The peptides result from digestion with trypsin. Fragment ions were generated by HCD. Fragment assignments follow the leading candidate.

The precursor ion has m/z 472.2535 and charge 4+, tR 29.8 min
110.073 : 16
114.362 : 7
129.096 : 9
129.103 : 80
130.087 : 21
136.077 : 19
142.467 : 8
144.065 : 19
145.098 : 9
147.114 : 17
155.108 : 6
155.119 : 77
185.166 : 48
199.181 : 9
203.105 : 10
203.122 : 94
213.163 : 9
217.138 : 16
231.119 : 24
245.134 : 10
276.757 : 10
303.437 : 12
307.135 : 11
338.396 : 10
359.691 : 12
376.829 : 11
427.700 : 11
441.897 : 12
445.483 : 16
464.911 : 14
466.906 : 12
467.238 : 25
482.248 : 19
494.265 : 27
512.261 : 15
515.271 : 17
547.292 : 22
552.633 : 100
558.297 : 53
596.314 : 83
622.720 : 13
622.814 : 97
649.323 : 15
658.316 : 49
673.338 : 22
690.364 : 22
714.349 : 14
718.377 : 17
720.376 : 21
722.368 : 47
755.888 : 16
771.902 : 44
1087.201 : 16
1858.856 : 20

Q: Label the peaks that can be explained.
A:
m/z 147.114: y1 +K
m/z 512.261: y4 +YAM
m/z 649.323: y5 +H
m/z 658.316: y11++
m/z 722.368: y12++ +K
m/z 771.902: y13++ +V
m/z 552.633: y14+++ +L
m/z 596.314: y15+++ +M
m/z 231.119: b2 +VM
m/z 129.103: y1-H2O
m/z 130.087: y1-NH3
m/z 203.122: a2
m/z 110.073: imm H
m/z 136.077: imm Y

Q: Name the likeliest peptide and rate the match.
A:
* VMLVKHKETGNHYAMK, 99%

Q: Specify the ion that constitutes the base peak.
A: Identity of m/z 552.633: y14+++ - the last 14 residues (LVKHKETGNHYAMK), charge 3+.

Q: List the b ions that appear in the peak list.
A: b2.

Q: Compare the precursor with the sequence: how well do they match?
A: The m/z calculates to 472.2498, so the error is +7.8 ppm.

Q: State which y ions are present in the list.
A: y1, y4, y5, y11, y12, y13, y14 and y15.